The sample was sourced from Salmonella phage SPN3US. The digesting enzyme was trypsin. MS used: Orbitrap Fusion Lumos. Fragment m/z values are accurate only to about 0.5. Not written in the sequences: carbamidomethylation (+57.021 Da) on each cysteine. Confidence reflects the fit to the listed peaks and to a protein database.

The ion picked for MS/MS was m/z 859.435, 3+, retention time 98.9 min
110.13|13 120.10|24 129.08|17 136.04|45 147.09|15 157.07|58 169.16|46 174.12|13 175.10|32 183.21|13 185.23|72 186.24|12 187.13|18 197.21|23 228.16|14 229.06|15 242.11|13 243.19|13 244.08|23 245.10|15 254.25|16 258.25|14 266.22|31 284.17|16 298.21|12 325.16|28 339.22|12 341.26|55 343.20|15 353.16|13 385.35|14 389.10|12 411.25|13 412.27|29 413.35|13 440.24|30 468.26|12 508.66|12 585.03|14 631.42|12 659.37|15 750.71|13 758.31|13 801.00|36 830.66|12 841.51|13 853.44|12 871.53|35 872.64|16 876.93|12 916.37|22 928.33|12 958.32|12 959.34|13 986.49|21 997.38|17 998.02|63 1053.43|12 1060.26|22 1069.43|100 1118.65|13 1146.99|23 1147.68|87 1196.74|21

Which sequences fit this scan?
SPVGVE(+14.02)YDDTERLDDLVSAVNIR
Posterior probability: 85%
Other candidates: another sequence or form (prob. 15%)

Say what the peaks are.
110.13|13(unknown) 120.10|24(unknown) 129.08|17(unknown) 136.04|45(imm(Y)) 147.09|15(unknown) 157.07|58(a2 or y1-H2O) 169.16|46(unknown) 174.12|13(unknown) 175.10|32(y1) 183.21|13(unknown) 185.23|72(b2) 186.24|12(unknown) 187.13|18(unknown) 197.21|23(unknown) 228.16|14(unknown) 229.06|15(unknown) 242.11|13(unknown) 243.19|13(unknown) 244.08|23(unknown) 245.10|15(unknown) 254.25|16(unknown) 258.25|14(unknown) 266.22|31(b3-H2O) 284.17|16(b3) 298.21|12(unknown) 325.16|28(unknown) 339.22|12(unknown) 341.26|55(b4) 343.20|15(unknown) 353.16|13(unknown) 385.35|14(unknown) 389.10|12(unknown) 411.25|13(unknown) 412.27|29(a5) 413.35|13(unknown) 440.24|30(b5) 468.26|12(unknown) 508.66|12(unknown) 585.03|14(unknown) 631.42|12(unknown) 659.37|15(y6) 750.71|13(y13++) 758.31|13(y7) 801.00|36(y14++) 830.66|12(y22+++) 841.51|13(unknown) 853.44|12(unknown) 871.53|35(y8) 872.64|16(y8 M+1) 876.93|12(unknown) 916.37|22(unknown) 928.33|12(unknown) 958.32|12(b9-H2O) 959.34|13(unknown) 986.49|21(y9) 997.38|17(y17++) 998.02|63(unknown) 1053.43|12(unknown) 1060.26|22(unknown) 1069.43|100(y18++) 1118.65|13(y19++) 1146.99|23(y20++) 1147.68|87(unknown) 1196.74|21(y21++)

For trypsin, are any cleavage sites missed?
Count: 1. Location: after R12.

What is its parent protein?
Putative major capsid protein (SPN3US_0075, G5DEG8), residues 474 to 496.

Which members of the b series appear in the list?
b2, b3, b4 and b5.